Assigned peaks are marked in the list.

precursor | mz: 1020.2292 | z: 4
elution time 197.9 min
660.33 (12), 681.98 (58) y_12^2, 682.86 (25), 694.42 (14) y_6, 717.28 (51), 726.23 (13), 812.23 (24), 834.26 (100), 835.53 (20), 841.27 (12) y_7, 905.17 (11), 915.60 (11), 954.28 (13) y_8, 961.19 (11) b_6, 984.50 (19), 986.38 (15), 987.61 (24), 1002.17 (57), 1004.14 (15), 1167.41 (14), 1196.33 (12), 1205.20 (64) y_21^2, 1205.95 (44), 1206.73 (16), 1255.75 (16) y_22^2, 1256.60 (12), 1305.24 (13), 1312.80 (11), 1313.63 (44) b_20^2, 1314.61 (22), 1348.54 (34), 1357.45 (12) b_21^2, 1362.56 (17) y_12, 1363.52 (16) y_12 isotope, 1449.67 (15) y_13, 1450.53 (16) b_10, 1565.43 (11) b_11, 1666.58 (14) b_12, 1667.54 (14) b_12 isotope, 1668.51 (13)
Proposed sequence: [+229.1629]-SWVEETC[+57.0215]ESIDTPEC[+57.0215]PAEFESPPTLLFSLDGFR via the M+3 peak, 90%
Elemental formula: C178[13C]4H269N40[15N]O61S2
Matched intensity: 37%
Backbone bonds with an ion: 9 of 32
From protein: Ectonucleotide pyrophosphatase/phosphodiesterase family member 1 (Enpp1, P06802)
Protein's organism: Mus musculus
Order taken from the database: S1-T6, C7-I10, P13-E20, P22-L25, S28-R33

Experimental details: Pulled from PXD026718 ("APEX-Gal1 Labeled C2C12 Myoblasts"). The sample analysed here came from Mus musculus. Sample details: strain: C2C12; material: myoblast cells; treatment: APEX-galectin-1 proximity labeling; extract: streptavidin enrichment of biotinylated proteins. Cleavage enzyme: trypsin. Instrument: Orbitrap Fusion; fragmentation: CID. The fragment scans are low resolution (about ±0.5 m/z).